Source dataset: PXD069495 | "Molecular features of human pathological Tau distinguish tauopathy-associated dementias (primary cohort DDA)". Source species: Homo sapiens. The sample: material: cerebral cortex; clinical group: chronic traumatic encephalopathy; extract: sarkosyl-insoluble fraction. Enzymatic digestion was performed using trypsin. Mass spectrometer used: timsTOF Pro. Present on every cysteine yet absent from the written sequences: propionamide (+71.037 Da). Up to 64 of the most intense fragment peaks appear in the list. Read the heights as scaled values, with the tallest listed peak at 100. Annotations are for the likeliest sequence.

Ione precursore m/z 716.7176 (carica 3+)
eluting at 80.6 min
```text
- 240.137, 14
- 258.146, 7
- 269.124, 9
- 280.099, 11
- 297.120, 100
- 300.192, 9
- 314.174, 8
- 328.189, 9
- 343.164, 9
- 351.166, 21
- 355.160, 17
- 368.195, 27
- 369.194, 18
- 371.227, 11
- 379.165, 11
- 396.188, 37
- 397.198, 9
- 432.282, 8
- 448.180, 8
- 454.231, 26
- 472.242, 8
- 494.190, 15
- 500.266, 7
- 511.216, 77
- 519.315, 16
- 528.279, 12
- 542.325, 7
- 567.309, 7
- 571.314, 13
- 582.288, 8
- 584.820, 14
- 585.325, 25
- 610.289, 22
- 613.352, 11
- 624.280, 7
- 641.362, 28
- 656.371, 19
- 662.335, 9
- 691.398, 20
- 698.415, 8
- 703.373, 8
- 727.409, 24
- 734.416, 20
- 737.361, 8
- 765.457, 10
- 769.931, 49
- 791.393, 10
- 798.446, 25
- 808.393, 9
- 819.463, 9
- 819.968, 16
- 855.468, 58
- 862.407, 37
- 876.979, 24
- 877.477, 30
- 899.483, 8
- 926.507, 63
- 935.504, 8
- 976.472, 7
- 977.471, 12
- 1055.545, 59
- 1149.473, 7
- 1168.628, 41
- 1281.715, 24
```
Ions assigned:
- 240.137: int(VAS-H2O)
- 258.146: int(VAS)
- 269.124: a3
- 297.120: b3
- 300.192: int(SVL)
- 314.174: int(VDV)
- 368.195: a4
- 371.227: int(ASVL)
- 379.165: b4-NH3
- 396.188: b4
- 432.282: y4
- 494.190: b5-NH3
- 511.216: b5
- 519.315: y5
- 528.279: y11^2
- 582.288: a6
- 584.820: y12^2
- 610.289: b6
- 641.362: y13^2
- 656.371: y6
- 727.409: y7
- 734.416: y15^2
- 769.931: y16^2
- 798.446: y8
- 819.463: y17^2
- 819.968: y17^2 M+1
- 855.468: y9
- 876.979: y18^2
- 877.477: y18^2 M+1
- 926.507: y10
- 1055.545: y11
- 1168.628: y12
- 1281.715: y13
Sequence: [-18.0106]-EGQVDVASVLLEAGAAHSLATK (confidence 0.75)